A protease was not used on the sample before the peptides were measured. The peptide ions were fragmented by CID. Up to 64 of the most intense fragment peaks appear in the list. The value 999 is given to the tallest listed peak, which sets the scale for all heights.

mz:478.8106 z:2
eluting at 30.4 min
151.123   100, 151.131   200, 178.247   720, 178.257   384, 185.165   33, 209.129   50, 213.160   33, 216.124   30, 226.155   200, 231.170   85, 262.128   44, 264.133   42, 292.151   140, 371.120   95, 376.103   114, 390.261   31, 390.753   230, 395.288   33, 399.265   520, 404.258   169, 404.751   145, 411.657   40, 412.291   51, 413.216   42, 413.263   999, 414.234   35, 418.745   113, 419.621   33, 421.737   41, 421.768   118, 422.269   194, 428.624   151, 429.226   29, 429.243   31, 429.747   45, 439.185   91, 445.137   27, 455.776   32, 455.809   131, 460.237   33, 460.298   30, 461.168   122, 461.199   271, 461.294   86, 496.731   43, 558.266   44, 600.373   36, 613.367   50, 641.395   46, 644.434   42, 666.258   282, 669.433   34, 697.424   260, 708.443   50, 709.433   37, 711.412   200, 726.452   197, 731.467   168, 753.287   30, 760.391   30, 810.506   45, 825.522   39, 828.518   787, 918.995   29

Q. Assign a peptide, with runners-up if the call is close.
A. KPSTKALVL
Conf.: secure

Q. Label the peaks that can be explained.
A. 209.129 [b2-NH3], 213.160 [y2-H2O], 226.155 [b2], 231.170 [y2], 404.258 [b8-H2O 2+], 404.751 [b8-NH3 2+], 412.291 [int. KALV], 413.263 [b8 2+], 414.234 [b4], 613.367 [b6], 644.434 [y6], 708.443 [b7-H2O], 709.433 [b7-NH3], 726.452 [b7], 731.467 [y7], 810.506 [y8-H2O], 825.522 [b8], 828.518 [y8]